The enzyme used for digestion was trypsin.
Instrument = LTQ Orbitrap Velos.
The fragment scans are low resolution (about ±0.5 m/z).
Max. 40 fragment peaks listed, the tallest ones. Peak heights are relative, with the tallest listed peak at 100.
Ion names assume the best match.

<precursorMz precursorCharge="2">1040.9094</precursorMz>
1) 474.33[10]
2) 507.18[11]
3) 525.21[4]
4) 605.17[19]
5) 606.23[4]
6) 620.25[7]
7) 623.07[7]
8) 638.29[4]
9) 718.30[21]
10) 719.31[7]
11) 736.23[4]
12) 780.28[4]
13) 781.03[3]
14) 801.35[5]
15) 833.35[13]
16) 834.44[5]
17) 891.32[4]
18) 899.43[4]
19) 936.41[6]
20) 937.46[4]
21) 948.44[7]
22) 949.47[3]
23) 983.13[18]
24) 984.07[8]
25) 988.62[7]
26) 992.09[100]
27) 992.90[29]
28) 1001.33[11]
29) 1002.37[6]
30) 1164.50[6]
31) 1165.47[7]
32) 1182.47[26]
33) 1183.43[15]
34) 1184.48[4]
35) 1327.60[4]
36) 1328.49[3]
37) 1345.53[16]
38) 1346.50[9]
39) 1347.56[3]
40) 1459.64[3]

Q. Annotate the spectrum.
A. 474.33 (y4) | 718.30 (y6) | 833.35 (y7) | 948.44 (y8) | 1182.47 (y10) | 1345.53 (y11) | 780.28 (y13^2+) | 623.07 (b5) | 736.23 (b6) | 899.43 (b7) | 1001.33 (y9-18) | 1164.50 (y10-18) | 1165.47 (y10-17) | 1327.60 (y11-18) | 936.41 (y16-98^2+) | 525.21 (b5-98) | 605.17 (b5-18) | 638.29 (b6-98) | 801.35 (b7-98) | 992.09 (precursor-98^2+) | 834.44 (y7 M+1) | 949.47 (y8 M+1) | 1183.43 (y10 M+1) | 1346.50 (y11 M+1)

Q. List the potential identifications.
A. {"[Gln->pyro-Glu]-QNS[Phospho]ETLYYADDEDGNRK": "very strong, 98%"}